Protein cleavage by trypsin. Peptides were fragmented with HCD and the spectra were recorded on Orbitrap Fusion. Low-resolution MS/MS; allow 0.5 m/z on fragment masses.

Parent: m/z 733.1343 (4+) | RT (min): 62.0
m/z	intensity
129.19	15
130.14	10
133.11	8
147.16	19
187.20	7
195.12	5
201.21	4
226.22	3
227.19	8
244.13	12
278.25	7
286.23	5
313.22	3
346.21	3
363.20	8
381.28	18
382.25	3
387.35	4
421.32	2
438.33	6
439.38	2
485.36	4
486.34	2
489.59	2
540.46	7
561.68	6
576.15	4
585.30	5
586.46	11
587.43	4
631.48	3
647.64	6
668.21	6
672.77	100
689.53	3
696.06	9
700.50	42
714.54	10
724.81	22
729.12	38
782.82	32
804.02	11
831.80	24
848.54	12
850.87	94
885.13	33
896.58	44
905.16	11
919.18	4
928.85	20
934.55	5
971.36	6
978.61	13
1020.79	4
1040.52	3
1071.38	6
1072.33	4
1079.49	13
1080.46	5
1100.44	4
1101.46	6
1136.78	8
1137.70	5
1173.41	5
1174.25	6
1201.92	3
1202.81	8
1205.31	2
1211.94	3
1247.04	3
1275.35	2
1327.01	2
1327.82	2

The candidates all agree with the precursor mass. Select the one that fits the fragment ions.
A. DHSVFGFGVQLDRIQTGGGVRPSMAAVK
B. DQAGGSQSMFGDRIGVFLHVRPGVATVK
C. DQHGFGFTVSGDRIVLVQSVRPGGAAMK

C, that is, DQHGFGFTVSGDRIVLVQSVRPGGAAMK.

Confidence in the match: firm, 99%
Peak annotations: 147.16 (y1) | 278.25 (y2) | 631.48 (y7) | 1101.46 (y11) | 1020.79 (y20^2) | 1071.38 (y21^2) | 714.54 (y21^3) | 1173.41 (y23^2) | 782.82 (y23^3) | 1275.35 (y25^2) | 850.87 (y25^3) | 896.58 (y26^3) | 244.13 (b2) | 381.28 (b3) | 438.33 (b4) | 585.30 (b5) | 1327.01 (b26^2) | 885.13 (b26^3) | 928.85 (b27^3) | 129.19 (y1-18) | 227.19 (b2-17) | 363.20 (b3-18) | 831.80 (y24^3 or b24-18^3) | 382.25 (b3 isotope) | 439.38 (b4 isotope)